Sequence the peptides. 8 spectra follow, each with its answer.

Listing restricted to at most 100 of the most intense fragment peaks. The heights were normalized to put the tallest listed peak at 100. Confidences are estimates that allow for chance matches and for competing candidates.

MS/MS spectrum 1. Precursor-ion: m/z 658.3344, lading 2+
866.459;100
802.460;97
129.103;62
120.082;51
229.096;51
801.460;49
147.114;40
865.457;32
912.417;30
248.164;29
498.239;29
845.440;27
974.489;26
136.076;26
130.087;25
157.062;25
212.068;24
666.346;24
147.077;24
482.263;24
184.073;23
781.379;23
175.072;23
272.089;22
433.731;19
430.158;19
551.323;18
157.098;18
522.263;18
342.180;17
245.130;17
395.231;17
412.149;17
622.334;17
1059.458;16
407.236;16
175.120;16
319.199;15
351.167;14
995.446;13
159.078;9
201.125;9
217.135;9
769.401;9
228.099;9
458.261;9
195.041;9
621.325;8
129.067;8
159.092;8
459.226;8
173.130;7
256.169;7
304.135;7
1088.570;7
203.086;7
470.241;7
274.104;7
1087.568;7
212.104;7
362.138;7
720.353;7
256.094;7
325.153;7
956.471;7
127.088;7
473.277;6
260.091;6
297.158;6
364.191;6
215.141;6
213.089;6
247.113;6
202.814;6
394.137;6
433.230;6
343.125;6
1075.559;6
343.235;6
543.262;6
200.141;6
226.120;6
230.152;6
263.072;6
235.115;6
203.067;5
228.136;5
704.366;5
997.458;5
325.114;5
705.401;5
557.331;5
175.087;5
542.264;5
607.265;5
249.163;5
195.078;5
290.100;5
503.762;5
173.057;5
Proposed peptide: NNLESYIYATK
Conf.: high
Next best: -
Molecular formula: C59H90N14O20
Precursor mass error: +6.6 ppm
Matched intensity: 27%
Backbone bonds with an ion: 7 of 10
Neutral mass: 1314.654 Da
Annotated peaks: 129.103 (y1-H2O); 130.087 (y1-NH3); 136.076 (immonium Y); 147.114 (y1); 212.068 (b2-NH3); 229.096 (b2); 230.152 (y2-H2O); 248.164 (y2); 319.199 (y3); 325.153 (b3-NH3); 342.180 (b3); 364.191 (internal-SYI); 482.263 (y4); 845.440 (y7); 956.471 (y8-H2O); 974.489 (y8); 997.458 (b8); 1087.568 (y9); 1088.570 (y9 isotope)

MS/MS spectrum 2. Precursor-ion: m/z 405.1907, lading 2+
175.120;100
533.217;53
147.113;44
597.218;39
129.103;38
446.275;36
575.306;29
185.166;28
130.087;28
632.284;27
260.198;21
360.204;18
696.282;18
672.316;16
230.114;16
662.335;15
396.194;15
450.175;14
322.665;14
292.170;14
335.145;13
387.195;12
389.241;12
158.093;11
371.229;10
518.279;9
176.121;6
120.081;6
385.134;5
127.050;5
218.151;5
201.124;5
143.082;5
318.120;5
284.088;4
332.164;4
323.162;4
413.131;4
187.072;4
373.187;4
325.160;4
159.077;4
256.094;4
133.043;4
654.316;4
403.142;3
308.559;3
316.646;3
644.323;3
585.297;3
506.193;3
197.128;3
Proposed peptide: M(ox)SGEELK
Conf.: high
Next best: -
Molecular formula: C32H56N8O14S
Precursor mass error: +3.9 ppm
Matched intensity: 30%
Backbone bonds with an ion: 6 of 6
Neutral mass: 808.367 Da
Annotated peaks: 129.103 (y1-H2O); 130.087 (y1-NH3); 147.113 (y1); 260.198 (y2); 322.665 (y6-H2O^2+); 323.162 (y6-NH3^2+); 371.229 (y3-H2O); 389.241 (y3); 518.279 (y4); 575.306 (y5); 644.323 (y6-H2O); 662.335 (y6)

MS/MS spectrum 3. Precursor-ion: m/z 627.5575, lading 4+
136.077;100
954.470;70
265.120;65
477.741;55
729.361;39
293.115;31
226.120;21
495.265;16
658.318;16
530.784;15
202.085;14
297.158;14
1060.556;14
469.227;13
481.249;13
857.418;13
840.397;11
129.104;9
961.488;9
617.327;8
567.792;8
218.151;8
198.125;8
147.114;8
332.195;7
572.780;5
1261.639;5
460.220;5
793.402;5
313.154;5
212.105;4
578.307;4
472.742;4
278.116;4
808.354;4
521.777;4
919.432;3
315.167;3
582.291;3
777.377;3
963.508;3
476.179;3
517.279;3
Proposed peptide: YEGGSPAGSHKPNTAVPQAYYNAK
Conf.: fairly high
Next best: -
Molecular formula: C111H163N31O36
Precursor mass error: +5.3 ppm
Matched intensity: 84%
Backbone bonds with an ion: 9 of 23
Neutral mass: 2506.201 Da
Annotated peaks: 129.104 (y1-H2O); 136.077 (immonium Y); 147.114 (y1); 198.125 (internal-PQ-CO); 202.085 (internal-GGS); 212.105 (internal-PN); 218.151 (y2); 226.120 (internal-PQ); 265.120 (a2); 278.116 (internal-YN); 293.115 (b2); 297.158 (internal-PQA); 313.154 (internal-PNT); 315.167 (y3-NH3); 332.195 (y3); 460.220 (internal-PQAY); 469.227 (y8-NH3^2+); 476.179 (b5-H2O); 477.741 (y8^2+); 495.265 (y4); 578.307 (internal-PAGSHK); 658.318 (y5); 729.361 (y6); 777.377 (b16^2+); 840.397 (y7-NH3); 857.418 (y7); 954.470 (y8)

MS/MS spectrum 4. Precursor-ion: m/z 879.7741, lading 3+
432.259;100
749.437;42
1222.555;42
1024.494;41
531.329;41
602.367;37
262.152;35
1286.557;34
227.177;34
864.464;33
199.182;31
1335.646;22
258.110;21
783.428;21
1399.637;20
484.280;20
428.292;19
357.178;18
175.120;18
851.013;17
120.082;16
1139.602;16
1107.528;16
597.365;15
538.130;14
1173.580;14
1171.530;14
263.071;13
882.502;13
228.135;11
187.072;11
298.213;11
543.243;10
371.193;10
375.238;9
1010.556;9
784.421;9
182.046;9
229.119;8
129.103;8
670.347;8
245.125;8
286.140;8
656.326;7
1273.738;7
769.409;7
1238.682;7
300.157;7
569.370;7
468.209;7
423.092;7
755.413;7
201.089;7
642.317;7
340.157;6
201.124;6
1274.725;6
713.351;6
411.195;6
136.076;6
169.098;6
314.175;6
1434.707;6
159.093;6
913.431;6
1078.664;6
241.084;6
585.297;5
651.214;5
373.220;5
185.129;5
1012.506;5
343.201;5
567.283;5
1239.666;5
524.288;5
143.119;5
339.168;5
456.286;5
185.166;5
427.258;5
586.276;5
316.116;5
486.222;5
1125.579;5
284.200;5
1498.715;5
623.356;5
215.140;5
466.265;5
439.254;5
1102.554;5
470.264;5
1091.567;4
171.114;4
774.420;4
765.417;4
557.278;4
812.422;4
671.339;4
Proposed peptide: ILAEGIGEVQEVIDM(ox)C(cam)DFAVGLSR
Conf.: high
Next best: -
Molecular formula: C113H185N29O39S2
Precursor mass error: +6.8 ppm
Matched intensity: 75%
Backbone bonds with an ion: 21 of 23
Protein match: Aldehyde dehydrogenase family 7 member B4 (ALDH7B4, Q9SYG7)
Residues: 109-132
Taxon: Arabidopsis thaliana
Neutral mass: 2636.300 Da
Annotated peaks: 120.082 (immonium F); 143.119 (internal-GI-CO); 171.114 (internal-GI); 175.120 (y1); 185.129 (internal-LA); 187.072 (internal-EG); 199.182 (a2); 201.089 (internal-AE); 201.124 (internal-LS); 227.177 (b2); 228.135 (internal-VQ); 229.119 (internal-EV); 245.125 (y2-NH3); 258.110 (internal-QE); 262.152 (y2); 263.071 (internal-DM(ox)); 286.140 (internal-GEV); 298.213 (b3); 300.157 (internal-EGI); 314.175 (internal-LAE); 339.168 (internal-EVQ-H2O); 357.178 (internal-EVQ); 371.193 (internal-LAEG); 375.238 (y3); 427.258 (b4); 432.259 (y4); 456.286 (a5); 466.265 (b5-H2O); 470.264 (internal-QEVI); 484.280 (b5); 486.222 (internal-EVQE); 531.329 (y5); 538.130 (internal-DM(ox)C(cam)D); 569.370 (a6); 597.365 (b6); 602.367 (y6); 749.437 (y7); 765.417 (b8-H2O); 783.428 (b8); 864.464 (y8); 882.502 (b9); 1010.556 (b10); 1024.494 (y9); 1107.528 (y10-CH4SO); 1139.602 (b11); 1171.530 (y10); 1222.555 (y11-CH4SO); 1238.682 (b12); 1286.557 (y11); 1335.646 (y12-CH4SO); 1399.637 (y12); 1434.707 (y13-CH4SO); 1498.715 (y13)

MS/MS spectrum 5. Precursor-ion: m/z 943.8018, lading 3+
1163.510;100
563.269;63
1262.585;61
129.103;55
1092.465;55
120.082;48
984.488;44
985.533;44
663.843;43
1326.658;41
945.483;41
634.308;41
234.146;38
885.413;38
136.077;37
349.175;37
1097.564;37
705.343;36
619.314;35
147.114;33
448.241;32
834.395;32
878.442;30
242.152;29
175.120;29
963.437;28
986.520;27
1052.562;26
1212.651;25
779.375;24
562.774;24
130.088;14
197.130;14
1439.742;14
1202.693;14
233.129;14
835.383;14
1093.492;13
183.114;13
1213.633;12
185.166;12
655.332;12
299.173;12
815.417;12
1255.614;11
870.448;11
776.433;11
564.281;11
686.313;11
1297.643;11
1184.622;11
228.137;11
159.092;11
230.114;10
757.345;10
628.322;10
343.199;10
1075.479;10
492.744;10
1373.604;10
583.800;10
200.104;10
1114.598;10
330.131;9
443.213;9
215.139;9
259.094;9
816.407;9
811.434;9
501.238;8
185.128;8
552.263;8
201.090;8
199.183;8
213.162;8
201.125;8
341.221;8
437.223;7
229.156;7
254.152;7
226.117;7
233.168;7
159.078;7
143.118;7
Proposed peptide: KDQEGQAQVLSAALQVAEEEAADVDSK
Conf.: high
Next best: -
Molecular formula: C117H193N33O48
Precursor mass error: +5.6 ppm
Matched intensity: 67%
Backbone bonds with an ion: 21 of 26
Neutral mass: 2828.384 Da
Annotated peaks: 129.103 (y1-H2O); 130.088 (y1-NH3); 147.114 (y1); 159.078 (internal-SA); 183.114 (internal-LS-H2O); 185.128 (internal-AL); 185.166 (internal-VL-CO); 200.104 (internal-QA); 201.090 (internal-AE); 201.125 (internal-LS); 213.162 (internal-VL); 226.117 (b2-H2O); 228.137 (internal-QV); 230.114 (internal-SAA); 234.146 (y2); 242.152 (internal-LQ); 259.094 (internal-EE); 299.173 (internal-AQV); 330.131 (internal-AEE); 341.221 (internal-QVL); 343.199 (internal-LSAA); 349.175 (y3); 443.213 (b8^2+); 448.241 (y4); 492.744 (b9^2+); 501.238 (b4); 563.269 (y5); 583.800 (b11-H2O^2+); 619.314 (b12-H2O^2+); 628.322 (b12^2+); 634.308 (y6); 655.332 (b13-NH3^2+); 663.843 (b13^2+); 686.313 (b6); 705.343 (y7); 757.345 (b7); 779.375 (y15-NH3^2+); 834.395 (y8); 885.413 (b8); 963.437 (y9); 984.488 (b9); 1092.465 (y10); 1097.564 (b10); 1163.510 (y11); 1255.614 (b12); 1262.585 (y12); 1326.658 (b13); 1373.604 (y13-NH3); 1439.742 (b14)

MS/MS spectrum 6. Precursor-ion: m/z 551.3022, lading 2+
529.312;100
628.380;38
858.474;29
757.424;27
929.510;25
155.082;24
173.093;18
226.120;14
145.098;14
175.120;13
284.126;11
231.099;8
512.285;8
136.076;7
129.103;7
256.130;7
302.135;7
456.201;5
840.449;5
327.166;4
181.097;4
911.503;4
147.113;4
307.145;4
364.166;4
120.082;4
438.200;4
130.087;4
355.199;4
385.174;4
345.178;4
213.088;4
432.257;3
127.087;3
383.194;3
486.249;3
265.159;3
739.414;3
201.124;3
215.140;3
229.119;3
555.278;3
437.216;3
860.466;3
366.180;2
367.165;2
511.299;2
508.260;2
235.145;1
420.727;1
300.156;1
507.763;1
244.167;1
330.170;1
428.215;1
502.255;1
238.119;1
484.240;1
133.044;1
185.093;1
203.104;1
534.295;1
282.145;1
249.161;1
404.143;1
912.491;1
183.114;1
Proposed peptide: ATATEVPSAVR
Conf.: high
Next best: -
Molecular formula: C46H80N14O17
Precursor mass error: +6.6 ppm
Matched intensity: 80%
Backbone bonds with an ion: 7 of 10
Neutral mass: 1100.590 Da
Annotated peaks: 145.098 (a2); 155.082 (b2-H2O); 173.093 (b2); 175.120 (y1); 185.093 (internal-PS); 201.124 (internal-EV-CO); 203.104 (internal-TE-CO); 213.088 (internal-TE-H2O); 226.120 (b3-H2O); 229.119 (internal-EV); 231.099 (internal-TE); 238.119 (internal-PSA-H2O); 256.130 (internal-PSA); 265.159 (y5^2+); 284.126 (internal-ATE-H2O); 302.135 (internal-ATE); 327.166 (b4-H2O); 330.170 (internal-TEV); 345.178 (b4); 355.199 (internal-VPSA); 432.257 (y4); 511.299 (y5-H2O); 512.285 (y5-NH3); 529.312 (y5); 555.278 (b6-H2O); 628.380 (y6); 739.414 (y7-H2O); 757.424 (y7); 858.474 (y8); 911.503 (y9-H2O); 912.491 (y9-NH3); 929.510 (y9)

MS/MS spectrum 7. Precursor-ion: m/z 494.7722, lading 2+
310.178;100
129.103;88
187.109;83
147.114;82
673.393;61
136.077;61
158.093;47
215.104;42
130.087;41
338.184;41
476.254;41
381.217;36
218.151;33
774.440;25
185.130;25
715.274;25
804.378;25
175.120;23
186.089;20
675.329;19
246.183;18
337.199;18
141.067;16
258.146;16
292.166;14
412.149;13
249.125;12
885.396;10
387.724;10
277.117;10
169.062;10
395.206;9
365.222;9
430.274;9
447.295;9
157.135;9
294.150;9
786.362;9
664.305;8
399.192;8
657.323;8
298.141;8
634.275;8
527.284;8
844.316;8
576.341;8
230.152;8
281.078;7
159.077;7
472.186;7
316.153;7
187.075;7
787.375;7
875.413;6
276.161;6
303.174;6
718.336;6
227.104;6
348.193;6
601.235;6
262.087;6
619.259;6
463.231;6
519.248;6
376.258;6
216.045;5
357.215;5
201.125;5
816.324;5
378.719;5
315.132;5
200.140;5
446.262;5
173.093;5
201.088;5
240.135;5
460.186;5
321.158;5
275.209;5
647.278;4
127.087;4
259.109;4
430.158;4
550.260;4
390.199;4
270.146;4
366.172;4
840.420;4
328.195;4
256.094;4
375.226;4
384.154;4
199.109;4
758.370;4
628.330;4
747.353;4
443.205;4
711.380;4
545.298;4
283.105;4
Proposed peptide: DVTPEATKK
Conf.: high
Next best: -
Molecular formula: C42H73N11O16
Precursor mass error: +6.2 ppm
Matched intensity: 35%
Backbone bonds with an ion: 7 of 8
Neutral mass: 987.530 Da
Annotated peaks: 129.103 (y1-H2O); 130.087 (y1-NH3); 147.114 (y1); 187.109 (a2); 215.104 (b2); 275.209 (y2); 298.141 (b3-H2O); 316.153 (b3); 328.195 (y6-H2O^2+); 337.199 (y6^2+); 376.258 (y3); 378.719 (y7-H2O^2+); 387.724 (y7^2+); 399.192 (internal-TPEA); 447.295 (y4); 527.284 (internal-PEATK); 576.341 (y5); 673.393 (y6); 774.440 (y7)

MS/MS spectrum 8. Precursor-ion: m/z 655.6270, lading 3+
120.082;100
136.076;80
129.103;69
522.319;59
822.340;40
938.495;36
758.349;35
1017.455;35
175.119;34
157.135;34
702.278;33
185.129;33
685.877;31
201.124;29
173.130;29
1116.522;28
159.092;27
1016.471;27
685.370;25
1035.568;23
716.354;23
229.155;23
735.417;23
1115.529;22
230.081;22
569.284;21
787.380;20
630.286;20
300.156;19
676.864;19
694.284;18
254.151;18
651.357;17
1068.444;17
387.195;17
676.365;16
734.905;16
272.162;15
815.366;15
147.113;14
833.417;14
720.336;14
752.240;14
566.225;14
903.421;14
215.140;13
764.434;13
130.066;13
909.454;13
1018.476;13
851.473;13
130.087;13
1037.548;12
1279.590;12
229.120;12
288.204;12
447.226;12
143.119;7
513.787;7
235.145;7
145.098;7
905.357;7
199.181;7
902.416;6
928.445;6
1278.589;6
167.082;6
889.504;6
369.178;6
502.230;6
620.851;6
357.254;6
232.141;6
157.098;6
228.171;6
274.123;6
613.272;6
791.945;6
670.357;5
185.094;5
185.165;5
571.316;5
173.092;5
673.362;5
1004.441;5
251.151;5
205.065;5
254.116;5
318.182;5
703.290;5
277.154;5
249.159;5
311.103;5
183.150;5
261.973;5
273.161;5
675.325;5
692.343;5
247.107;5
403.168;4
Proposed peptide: FGLEC(cam)IIYM(ox)GAQDM(ox)ER
Conf.: high
Next best: -
Molecular formula: C83H129N21O28S3
Precursor mass error: +5.8 ppm
Matched intensity: 27%
Backbone bonds with an ion: 8 of 15
Neutral mass: 1963.859 Da
Annotated peaks: 120.082 (immonium F); 136.076 (immonium Y); 175.119 (y1); 300.156 (internal-GLE); 318.182 (b3); 403.168 (internal-LEC(cam)); 447.226 (b4); 502.230 (y4-CH4SO); 566.225 (y4); 630.286 (y5-CH4SO); 692.343 (a6); 694.284 (y5); 720.336 (b6); 758.349 (y7-CH4SO); 822.340 (y7); 833.417 (b7); 1068.444 (y9-CH4SO)

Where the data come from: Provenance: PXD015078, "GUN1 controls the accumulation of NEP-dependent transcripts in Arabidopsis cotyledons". The sample analysed here came from Arabidopsis thaliana. The peptides result from digestion with trypsin. For these measurements the instrument was Q Exactive.